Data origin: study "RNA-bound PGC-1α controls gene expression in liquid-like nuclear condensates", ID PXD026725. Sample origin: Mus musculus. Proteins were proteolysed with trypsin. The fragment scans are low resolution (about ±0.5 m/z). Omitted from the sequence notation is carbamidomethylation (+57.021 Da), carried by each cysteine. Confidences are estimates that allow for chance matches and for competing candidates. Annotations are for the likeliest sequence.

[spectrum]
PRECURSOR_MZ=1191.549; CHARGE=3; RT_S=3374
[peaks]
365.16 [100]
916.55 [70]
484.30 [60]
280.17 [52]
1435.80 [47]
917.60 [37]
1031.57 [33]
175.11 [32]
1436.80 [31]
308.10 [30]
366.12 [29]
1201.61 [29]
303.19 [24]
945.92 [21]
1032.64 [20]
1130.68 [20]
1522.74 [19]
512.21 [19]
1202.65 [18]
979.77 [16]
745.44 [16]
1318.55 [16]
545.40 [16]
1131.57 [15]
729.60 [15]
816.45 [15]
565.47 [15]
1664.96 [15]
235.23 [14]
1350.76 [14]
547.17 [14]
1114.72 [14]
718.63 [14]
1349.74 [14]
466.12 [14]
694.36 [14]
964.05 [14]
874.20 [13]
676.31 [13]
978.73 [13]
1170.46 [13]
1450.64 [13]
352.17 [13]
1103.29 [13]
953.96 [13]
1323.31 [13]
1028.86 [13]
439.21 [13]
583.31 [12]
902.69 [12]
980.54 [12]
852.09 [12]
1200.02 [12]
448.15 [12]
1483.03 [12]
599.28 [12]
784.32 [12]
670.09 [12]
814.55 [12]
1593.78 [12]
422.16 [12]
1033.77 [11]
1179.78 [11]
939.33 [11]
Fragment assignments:
ion	m/z
y1 +R	175.11
y2 +K	303.19
y4 +EL	545.40
y6 +TV	745.44
y8 +GN	916.55
y9 +D	1031.57
y10 +V	1130.68
y11 +A	1201.61
y12^2 +H	670.09
y13 +P	1435.80
y13^2	718.63
y14 +S	1522.74
y15 +A	1593.78
y16 +A	1664.96
y23^2	1200.02
y26^2 +SNV	1349.74
b2 +CF	308.10
b3 +G	365.16
b4 +F	512.21
b6-H2O	694.36
b17-H2O^2	945.92
a2	280.17
a5	583.31
b3+i	366.12
y8+i	917.60
y9+i	1032.64
y10+i	1131.57
y11+i	1202.65
y13+i	1436.80
Suggested sequence: CFGFVTYSNVEEADAAM(ox)AASPHAVDGNTVELKR
Probability correct: 0.99
Modifications: oxidation on M17 | Calculated monoisotopic mass: 3571.6348 Da | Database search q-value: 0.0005 | Precursor neutral mass: 3571.625 Da | Residues whose order the peaks leave open: C1-F2, V5-Y7, S8-V10, E11-M17, G26-N27, T28-V29, E30-L31